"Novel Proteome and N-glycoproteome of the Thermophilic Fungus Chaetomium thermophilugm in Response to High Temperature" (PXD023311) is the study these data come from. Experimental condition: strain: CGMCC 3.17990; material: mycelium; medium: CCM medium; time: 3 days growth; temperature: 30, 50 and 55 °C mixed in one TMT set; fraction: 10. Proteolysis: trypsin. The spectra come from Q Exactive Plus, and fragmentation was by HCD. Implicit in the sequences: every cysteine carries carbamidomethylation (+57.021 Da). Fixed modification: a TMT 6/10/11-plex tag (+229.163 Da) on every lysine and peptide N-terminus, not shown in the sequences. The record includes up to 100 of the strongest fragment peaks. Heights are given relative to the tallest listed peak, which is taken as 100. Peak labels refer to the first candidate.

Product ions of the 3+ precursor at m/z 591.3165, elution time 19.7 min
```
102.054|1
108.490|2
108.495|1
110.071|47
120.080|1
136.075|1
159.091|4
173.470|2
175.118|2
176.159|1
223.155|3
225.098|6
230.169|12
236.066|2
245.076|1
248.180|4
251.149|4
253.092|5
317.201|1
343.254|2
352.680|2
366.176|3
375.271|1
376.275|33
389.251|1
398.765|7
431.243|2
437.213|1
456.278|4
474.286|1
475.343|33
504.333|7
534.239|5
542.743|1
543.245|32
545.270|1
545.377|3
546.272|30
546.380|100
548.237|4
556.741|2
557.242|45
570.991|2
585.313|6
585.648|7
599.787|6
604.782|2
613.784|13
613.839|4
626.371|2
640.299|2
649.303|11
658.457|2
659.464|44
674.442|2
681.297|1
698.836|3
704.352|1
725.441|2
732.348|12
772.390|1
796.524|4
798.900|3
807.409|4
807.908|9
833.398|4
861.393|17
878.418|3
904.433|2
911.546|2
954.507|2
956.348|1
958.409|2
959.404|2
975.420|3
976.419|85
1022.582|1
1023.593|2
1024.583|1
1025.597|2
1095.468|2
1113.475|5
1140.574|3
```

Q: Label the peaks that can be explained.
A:
376.275	y1 +K
475.343	y2 +V
546.380	y3 +A
659.464	y4 +L
796.524	y5 +H
398.765	y5++
911.546	y6 +D
456.278	y6++
613.839	y8++ +WE
317.201	b1 +S
431.243	b2 +N
546.272	b3 +D
732.348	b4 +W
861.393	b5 +E
976.419	b6 +D
1113.475	b7 +H
557.242	b7++
613.784	b8++ +L
649.303	b9++ +A
698.836	b10++ +V
1022.582	y7-H2O
958.409	b6-H2O
1095.468	b7-H2O
548.237	b7-H2O++
604.782	b8-H2O++
640.299	b9-H2O++
704.352	a4
833.398	a5
585.313	p-H2O+++
223.155	int(HL-CO)
225.098	int(DH-CO)
245.076	int(ED)
251.149	int(HL)
253.092	int(DH)
366.176	int(DHL)
437.213	int(DHLA)
102.054	immonium E
110.071	immonium H
159.091	immonium W
230.169	cleaved tag
585.648	p-H2O+++ M+1
959.404	b6-H2O M+1

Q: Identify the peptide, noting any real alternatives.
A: SNDWEDHLAVK (prob. 99%)

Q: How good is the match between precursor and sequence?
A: The error is -1.7 ppm relative to the theoretical m/z of 591.3175.